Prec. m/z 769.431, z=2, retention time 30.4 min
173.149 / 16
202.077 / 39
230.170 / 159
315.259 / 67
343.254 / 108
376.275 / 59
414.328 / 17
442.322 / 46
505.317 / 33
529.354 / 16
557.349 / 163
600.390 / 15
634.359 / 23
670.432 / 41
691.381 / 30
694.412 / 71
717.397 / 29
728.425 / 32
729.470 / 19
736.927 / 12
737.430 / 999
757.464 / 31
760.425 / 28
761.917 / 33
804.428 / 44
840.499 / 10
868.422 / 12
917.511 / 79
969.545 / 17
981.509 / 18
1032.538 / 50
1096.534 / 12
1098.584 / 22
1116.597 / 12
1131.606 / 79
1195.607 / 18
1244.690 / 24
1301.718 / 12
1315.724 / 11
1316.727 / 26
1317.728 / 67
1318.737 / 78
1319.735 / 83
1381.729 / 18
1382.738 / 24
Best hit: [TMT6plex]-IVDLSM[Oxidation]EEK[TMT6plex]
Confidence in the match: 99%
Modified residues: a TMT 6/10/11-plex tag on the N-terminus, oxidation on M6 and a TMT 6/10/11-plex tag on K9 | Chemical formula: C61[13C]8H118N12[15N]2O22S | Source protein: Ferritin (EG352_05005, A0A1Z3W1B4) | Measured neutral mass: 1536.847 Da | Order taken from the database: none
What each peak is: 230.170 [cleaved tag]; 315.259 [a1]; 343.254 [b1]; 376.275 [y1]; 414.328 [a2]; 442.322 [b2]; 505.317 [y2]; 529.354 [a3]; 557.349 [b3]; 634.359 [y3]; 670.432 [b4]; 717.397 [y4-CH4SO]; 729.470 [a5]; 737.430 [prec-CH4SO 2+]; 757.464 [b5]; 760.425 [prec-H2O 2+]; 804.428 [y5-CH4SO]; 840.499 [b6-CH4SO]; 868.422 [y5]; 917.511 [y6-CH4SO]; 969.545 [b7-CH4SO]; 981.509 [y6]; 1032.538 [y7-CH4SO]; 1096.534 [y7]; 1098.584 [b8-CH4SO]; 1131.606 [y8-CH4SO]; 1195.607 [y8]

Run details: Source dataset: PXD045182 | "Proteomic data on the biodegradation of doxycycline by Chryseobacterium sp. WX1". Organism: Chryseobacterium sp. P567. enzyme=trypsin. Instrument: Orbitrap Exploris 480, HCD.